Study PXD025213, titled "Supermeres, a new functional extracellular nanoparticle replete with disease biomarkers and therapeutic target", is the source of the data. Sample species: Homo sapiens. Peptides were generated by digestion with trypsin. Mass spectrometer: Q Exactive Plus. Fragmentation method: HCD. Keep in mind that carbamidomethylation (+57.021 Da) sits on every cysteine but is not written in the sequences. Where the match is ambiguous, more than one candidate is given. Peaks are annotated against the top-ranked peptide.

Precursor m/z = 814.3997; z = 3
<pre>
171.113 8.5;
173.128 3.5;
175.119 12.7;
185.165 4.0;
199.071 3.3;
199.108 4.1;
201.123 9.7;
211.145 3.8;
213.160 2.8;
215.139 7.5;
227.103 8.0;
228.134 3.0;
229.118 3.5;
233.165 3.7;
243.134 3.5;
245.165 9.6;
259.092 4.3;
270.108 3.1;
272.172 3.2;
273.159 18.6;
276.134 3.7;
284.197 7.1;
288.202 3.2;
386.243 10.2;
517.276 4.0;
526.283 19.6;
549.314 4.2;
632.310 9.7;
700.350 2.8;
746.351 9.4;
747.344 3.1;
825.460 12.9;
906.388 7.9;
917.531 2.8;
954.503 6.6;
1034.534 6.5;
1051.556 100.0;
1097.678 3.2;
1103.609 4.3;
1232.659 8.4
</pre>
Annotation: 175.119 -> y1+, 288.202 -> y2+, 549.314 -> y4+, 825.460 -> y6+, 954.503 -> y7+, 1051.556 -> y8+, 526.283 -> y8++, 273.159 -> b2+, 386.243 -> b3+, 632.310 -> b5+, 746.351 -> b6+, 906.388 -> b7+, 1034.534 -> y8-NH3+, 245.165 -> a2+, 199.108 -> internal-PE-CO, 211.145 -> internal-IP, 215.139 -> internal-EL-CO, 227.103 -> internal-PE, 228.134 -> internal-LN, 243.134 -> internal-EL, 259.092 -> internal-EE
Interpretation: [Delta:H(2)C(2)]-VFIMDNCEELIPEYLNFIR - probable
Modified residues: an acetaldehyde adduct on the N-terminus; Precursor error: -1.4 ppm; Bonds covered: 11 of 18; From protein: Heat shock protein HSP 90-alpha (HSP90AA1, P07900); Residues: 368-386; Organism: Homo sapiens; Residues whose order the peaks leave open: V1-F2, M4-D5, E8-I11, Y14-L15, N16-F17